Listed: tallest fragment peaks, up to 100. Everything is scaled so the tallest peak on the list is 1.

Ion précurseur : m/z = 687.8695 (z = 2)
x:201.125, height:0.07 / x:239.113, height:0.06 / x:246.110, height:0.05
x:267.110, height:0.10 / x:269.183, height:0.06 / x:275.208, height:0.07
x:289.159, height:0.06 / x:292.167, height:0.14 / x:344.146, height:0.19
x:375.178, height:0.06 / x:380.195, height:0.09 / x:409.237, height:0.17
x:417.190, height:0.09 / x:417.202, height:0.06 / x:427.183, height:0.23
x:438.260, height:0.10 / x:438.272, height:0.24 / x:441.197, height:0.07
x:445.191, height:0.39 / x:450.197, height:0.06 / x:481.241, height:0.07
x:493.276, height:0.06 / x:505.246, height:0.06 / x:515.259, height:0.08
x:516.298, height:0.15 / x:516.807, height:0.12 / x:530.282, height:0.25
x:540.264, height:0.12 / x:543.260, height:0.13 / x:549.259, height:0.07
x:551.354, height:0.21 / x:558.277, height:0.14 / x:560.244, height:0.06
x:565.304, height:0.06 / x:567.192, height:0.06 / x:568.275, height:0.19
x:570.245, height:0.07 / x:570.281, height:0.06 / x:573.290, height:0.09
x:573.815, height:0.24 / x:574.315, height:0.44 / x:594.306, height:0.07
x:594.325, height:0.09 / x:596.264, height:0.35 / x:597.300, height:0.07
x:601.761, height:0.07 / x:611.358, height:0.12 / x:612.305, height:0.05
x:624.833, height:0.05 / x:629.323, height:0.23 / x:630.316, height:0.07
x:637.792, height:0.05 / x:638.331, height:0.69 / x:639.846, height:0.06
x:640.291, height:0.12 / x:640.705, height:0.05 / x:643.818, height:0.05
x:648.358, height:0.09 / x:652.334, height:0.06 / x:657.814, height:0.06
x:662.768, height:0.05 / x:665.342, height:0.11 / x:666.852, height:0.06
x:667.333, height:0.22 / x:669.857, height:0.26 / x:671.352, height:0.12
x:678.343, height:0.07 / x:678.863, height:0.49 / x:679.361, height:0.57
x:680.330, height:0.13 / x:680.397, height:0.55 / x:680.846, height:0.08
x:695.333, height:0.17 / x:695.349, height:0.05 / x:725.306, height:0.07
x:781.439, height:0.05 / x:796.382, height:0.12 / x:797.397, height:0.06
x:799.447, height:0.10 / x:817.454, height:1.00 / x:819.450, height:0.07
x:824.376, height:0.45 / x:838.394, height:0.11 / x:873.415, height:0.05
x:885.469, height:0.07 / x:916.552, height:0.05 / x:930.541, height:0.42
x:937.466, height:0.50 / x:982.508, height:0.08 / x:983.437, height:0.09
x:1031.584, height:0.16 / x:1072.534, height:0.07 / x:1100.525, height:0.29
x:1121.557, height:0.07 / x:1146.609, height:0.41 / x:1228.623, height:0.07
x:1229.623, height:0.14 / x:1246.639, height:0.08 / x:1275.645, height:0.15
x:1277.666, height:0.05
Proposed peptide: IEDTVHELYKK, 0.65; alternatively IDETVHELYKK, 0.30
Measured neutral mass: 1373.724 Da
Explained peaks (first sequence): 817.454 -> y6, 679.361 -> precursor-NH3^2+, 680.397 -> y5, 937.466 -> b8, 678.863 -> precursor-H2O^2+, 824.376 -> b7, 445.191 -> EDTV internal, 1100.525 -> b9, 530.282 -> a5, 438.272 -> y3, 551.354 -> y4, 409.237 -> y6^2+, 695.333 -> b6, 558.277 -> b5, 543.260 -> HELY internal, 540.264 -> b5-H2O, 796.382 -> a7, 799.447 -> y6-H2O, 380.195 -> HEL internal, 1228.623 -> b10, 275.208 -> y2, 441.197 -> b4-H2O, 1072.534 -> a9

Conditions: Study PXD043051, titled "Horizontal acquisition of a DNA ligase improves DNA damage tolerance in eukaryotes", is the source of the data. organism=Adineta vaga. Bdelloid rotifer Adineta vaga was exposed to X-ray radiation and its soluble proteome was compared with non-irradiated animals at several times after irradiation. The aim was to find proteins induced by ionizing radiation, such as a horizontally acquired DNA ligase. The sample: material: whole animal soluble protein extract. Enzyme used for proteolysis: trypsin. Data acquired on timsTOF Pro.